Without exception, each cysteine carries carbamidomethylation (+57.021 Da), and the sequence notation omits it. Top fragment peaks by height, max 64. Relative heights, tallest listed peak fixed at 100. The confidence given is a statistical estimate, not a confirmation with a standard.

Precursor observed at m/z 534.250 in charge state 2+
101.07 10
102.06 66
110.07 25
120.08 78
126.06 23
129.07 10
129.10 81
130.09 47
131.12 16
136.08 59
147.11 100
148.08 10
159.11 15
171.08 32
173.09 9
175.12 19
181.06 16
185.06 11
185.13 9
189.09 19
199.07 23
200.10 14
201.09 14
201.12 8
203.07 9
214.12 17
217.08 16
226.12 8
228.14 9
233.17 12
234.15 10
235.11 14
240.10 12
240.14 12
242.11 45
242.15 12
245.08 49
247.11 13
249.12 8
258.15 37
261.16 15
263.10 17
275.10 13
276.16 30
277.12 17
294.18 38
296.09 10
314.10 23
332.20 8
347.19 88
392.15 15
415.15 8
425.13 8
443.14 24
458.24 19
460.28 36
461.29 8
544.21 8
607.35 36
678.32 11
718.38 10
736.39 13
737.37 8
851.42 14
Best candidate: ESDEFIAEK
Probability correct: 0.99
Calculated monoisotopic mass: 1066.4819 Da; Matched intensity: 62%; Order not shown by the fragments: E1-S2
Identified fragments: 102.06 is a1 | 120.08 is immonium F | 129.10 is y1-H2O | 130.09 is y1-NH3 | 147.11 is y1 | 173.09 is AE-CO internal | 185.06 is SD-H2O internal | 185.13 is IA internal | 189.09 is a2 | 199.07 is b2-H2O | 201.09 is AE internal | 203.07 is SD internal | 217.08 is b2 | 233.17 is FI-CO internal | 245.08 is DE internal | 249.12 is EF-CO internal | 258.15 is y2-H2O | 261.16 is FI internal | 276.16 is y2 | 277.12 is EF internal | 314.10 is b3-H2O | 332.20 is FIA internal | 347.19 is y3 | 392.15 is DEF internal | 443.14 is b4-H2O | 460.28 is y4 | 607.35 is y5 | 718.38 is y6-H2O | 736.39 is y6 | 851.42 is y7

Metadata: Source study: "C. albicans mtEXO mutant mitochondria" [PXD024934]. Organism: Candida albicans. Sample details: material: isolated mitochondria; extract: FASP trypsin digest. Digestion protease: trypsin. These are HCD spectra acquired on LTQ Orbitrap Elite.